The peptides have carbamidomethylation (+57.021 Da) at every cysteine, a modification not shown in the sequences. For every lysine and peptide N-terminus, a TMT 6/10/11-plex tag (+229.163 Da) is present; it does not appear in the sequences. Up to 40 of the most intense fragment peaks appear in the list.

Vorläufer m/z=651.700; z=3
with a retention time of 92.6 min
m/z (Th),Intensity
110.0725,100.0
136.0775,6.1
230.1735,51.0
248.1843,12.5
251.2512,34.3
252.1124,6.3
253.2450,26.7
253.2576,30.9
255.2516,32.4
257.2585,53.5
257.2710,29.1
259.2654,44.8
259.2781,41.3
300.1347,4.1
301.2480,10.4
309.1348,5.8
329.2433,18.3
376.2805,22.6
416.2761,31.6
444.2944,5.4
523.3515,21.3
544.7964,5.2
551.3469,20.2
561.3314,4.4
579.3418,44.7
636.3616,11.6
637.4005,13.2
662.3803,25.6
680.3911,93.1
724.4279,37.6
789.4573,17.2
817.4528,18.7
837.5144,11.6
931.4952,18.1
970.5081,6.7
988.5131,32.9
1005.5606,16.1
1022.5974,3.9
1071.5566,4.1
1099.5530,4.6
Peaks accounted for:
| m/z | ion |
|---|---|
| 110.0725 | imm H |
| 136.0775 | imm Y |
| 230.1735 | tag ion |
| 252.1124 | HN internal |
| 300.1347 | NGQ internal |
| 301.2480 | a1 |
| 309.1348 | HNG internal |
| 329.2433 | b1 |
| 376.2805 | y1 |
| 416.2761 | b2 |
| 523.3515 | y2 |
| 551.3469 | a3 |
| 561.3314 | b3-H2O |
| 579.3418 | b3 |
| 637.4005 | y3 |
| 662.3803 | b4-H2O |
| 680.3911 | b4 |
| 724.4279 | y4 |
| 789.4573 | a5 |
| 817.4528 | b5 |
| 837.5144 | y5 |
| 931.4952 | b6 |
| 970.5081 | b7-H2O |
| 988.5131 | b7 |
| 1022.5974 | y7 |
| 1099.5530 | b8-NH3 |
Peptide: VSYTHNGQLSNFK
Est. probability: 0.90
Modified residues: only the fixed ones
Formula: C82[13C]8H139N21[15N]2O25
Calculated mass: 1952.0522 Da
Matched intensity: 64%
Bond coverage: 12 of 12
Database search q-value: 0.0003
Protein match: Vitellinogen open beta-sheet domain-containing protein (MGAL_10B011716, A0A8B6HL13)
Residues: 1607-1619
Neutral mass: 1952.078 Da
Residues whose order the peaks leave open: none

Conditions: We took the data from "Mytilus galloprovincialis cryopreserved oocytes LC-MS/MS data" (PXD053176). Sampled organism(s): Mytilus galloprovincialis. Enzyme used for proteolysis: trypsin. What were the spectra measured on? LTQ Orbitrap Elite.